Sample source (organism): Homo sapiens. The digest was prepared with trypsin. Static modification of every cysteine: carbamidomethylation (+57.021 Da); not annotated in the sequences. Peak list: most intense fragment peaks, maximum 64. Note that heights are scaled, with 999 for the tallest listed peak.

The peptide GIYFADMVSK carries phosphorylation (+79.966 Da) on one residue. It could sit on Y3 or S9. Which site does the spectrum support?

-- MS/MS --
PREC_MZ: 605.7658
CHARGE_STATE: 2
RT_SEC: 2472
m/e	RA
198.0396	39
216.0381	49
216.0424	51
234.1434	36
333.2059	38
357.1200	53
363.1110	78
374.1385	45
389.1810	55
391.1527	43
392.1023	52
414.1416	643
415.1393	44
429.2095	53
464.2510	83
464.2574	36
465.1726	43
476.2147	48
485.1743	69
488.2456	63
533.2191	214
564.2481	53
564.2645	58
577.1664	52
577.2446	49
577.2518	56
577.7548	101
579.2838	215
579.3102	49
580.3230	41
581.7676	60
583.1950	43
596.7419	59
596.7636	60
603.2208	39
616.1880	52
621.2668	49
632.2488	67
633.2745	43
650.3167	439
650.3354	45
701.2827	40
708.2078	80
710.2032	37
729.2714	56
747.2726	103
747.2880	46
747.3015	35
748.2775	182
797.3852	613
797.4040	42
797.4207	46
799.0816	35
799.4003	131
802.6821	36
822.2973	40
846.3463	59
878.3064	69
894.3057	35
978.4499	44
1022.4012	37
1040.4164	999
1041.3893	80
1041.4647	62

Modification site Y3, peptide GIY(+79.97)FADMVSK. Placement on Y3 fits b3 at 414.1416, y6 at 650.3167 and y7 at 797.3852; placement on S9 does not.

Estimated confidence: very strong, 99%
Identified fragments:
216.0424	immonium Y(ph)
234.1434	y2
357.1200	int(IY(+79.97))
414.1416	b3
464.2510	y4
577.1664	int(Y(+79.97)FAD)
577.2518	y9++
579.2838	y5
596.7636	p-H2O++
632.2488	b5
650.3167	y6
729.2714	b6-H2O
747.2726	b6
797.3852	y7
878.3064	b7
1022.4012	y8-H2O
1040.4164	y8